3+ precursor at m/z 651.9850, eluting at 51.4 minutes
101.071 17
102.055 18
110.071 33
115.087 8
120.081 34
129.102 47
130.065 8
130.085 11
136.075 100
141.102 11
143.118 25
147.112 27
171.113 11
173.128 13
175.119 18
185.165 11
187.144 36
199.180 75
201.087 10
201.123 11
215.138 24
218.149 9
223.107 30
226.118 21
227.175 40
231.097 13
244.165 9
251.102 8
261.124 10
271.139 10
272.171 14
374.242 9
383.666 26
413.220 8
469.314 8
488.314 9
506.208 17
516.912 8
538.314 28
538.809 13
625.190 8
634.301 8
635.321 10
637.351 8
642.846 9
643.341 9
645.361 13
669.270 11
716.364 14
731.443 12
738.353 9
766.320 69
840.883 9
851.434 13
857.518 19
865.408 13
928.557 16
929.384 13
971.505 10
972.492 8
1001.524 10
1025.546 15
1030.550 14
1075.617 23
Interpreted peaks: 101.071 -> imm(Q); 102.055 -> imm(E); 136.075 -> imm(Y); 199.180 -> a2; 227.175 -> b2; 383.666 -> y6++; 469.314 -> b3; 506.208 -> y4; 643.341 -> b10++; 669.270 -> y5; 716.364 -> b11-NH3++; 766.320 -> y6; 929.384 -> y7
First choice: LLK(gg)QVAEEYPYKDDE (confidence 90%)
Calculated mass: 1952.9367 Da; Precursor error: -1.8 ppm; Cleavages seen: 6 of 14; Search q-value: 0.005; Order taken from the database: Q4-E8, K12-E15

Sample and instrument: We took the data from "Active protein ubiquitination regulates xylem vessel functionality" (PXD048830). Origin (species): Arabidopsis thaliana. Conditions of this sample: material: seedling; treatment: dexamethasone (DEX); dose: 10 uM; time: 6 h; medium: Murashige and Skoog medium; extract: ubiquitin remnant (K-ε-GG) peptide immunoprecipitation. Cleavage enzyme: trypsin. Tandem mass spectra were obtained on Q Exactive Plus by means of HCD fragmentation.